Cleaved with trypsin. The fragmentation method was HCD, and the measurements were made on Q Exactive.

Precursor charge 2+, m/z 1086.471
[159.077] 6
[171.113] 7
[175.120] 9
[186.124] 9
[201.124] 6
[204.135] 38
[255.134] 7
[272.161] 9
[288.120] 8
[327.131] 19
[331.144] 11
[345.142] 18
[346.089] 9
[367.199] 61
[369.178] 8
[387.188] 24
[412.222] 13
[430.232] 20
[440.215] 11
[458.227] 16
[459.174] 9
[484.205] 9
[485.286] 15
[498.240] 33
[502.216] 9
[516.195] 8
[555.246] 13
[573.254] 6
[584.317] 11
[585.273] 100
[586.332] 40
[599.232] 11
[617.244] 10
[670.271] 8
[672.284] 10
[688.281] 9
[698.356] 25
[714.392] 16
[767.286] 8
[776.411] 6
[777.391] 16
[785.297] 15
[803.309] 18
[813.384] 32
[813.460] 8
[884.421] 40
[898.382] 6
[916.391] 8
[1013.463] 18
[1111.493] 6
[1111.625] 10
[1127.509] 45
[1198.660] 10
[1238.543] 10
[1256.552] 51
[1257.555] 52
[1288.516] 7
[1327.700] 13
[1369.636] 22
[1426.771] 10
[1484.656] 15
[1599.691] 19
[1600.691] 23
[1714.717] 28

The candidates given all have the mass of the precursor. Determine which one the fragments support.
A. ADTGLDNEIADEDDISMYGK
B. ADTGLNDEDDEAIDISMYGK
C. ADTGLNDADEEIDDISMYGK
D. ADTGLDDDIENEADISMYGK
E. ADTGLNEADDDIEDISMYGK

D.

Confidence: very strong, 99%
Ions assigned:
a2 159.077
int(GL) 171.113
y2-H2O 186.124
int(IS) 201.124
y2 204.135
int(TGL) 272.161
b3 288.120
b4-H2O 327.131
b4 345.142
int(DDD) 346.089
y3 367.199
int(DTGL) 387.188
a5 430.232
b5-H2O 440.215
b5 458.227
int(LDDD) 459.174
y4 498.240
b6-H2O 555.246
b6 573.254
y5 585.273
b7-H2O 670.271
b7 688.281
y6 698.356
b8-H2O 785.297
b8 803.309
y7 813.384
y8 884.421
b9-H2O 898.382
b9 916.391
y9 1013.463
y10 1127.509
y11-H2O 1238.543
y11 1256.552
y11 iso1 1257.555
b12 1288.516
y12 1369.636
y13 1484.656
y14 1599.691
y14 iso1 1600.691
y15 1714.717